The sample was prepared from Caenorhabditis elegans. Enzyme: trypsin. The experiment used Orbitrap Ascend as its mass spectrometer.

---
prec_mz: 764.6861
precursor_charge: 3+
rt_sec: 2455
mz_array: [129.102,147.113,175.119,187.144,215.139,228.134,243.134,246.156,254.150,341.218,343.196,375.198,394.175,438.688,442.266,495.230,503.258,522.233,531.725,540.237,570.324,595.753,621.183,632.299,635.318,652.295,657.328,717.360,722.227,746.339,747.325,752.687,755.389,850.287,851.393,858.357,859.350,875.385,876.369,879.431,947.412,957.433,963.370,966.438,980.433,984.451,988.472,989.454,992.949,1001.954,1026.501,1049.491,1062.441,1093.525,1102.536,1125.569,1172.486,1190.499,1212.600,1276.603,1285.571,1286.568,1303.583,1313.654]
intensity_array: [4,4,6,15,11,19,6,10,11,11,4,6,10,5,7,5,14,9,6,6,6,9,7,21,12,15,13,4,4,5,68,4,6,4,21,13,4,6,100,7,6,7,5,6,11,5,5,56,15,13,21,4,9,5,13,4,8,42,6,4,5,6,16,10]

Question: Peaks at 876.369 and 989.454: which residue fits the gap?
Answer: A residue mass of 113.084, that of leucine or isoleucine (L/I), matches the observed gap of 113.085.

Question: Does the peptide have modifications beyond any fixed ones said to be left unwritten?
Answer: Yes, as follows: oxidation on M6 and deamidation on N14.

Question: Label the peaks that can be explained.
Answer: y(1)+ = 175.119, int(LT-CO) = 187.144, int(LT) = 215.139, b(2)+ = 228.134, int(LE) = 243.134, y(2)+ = 246.156, b(3)+ = 341.218, int(QLT) = 343.196, y(3)+ = 375.198, y(7)++ = 438.688, b(4)+ = 442.266, y(8)++ = 495.230, y(4)+ = 503.258, b(5)+ = 570.324, y(5)+ = 632.299, b(6)+ = 717.360, y(6)+ = 747.325, y(7)-H2O+ = 858.357, y(7)-NH3+ = 859.350, y(7)+ = 876.369, b(8)+ = 947.412, y(8)+ = 989.454, b(9)+ = 1062.441, y(9)+ = 1102.536, b(10)-H2O+ = 1172.486, b(10)+ = 1190.499, b(11)-H2O+ = 1285.571, b(11)-H2O+ isotope = 1286.568, b(11)+ = 1303.583

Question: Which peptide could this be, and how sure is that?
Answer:
1) VQLTQM[Oxidation]DDDQLLEN[Deamidated]EQEAR - 90%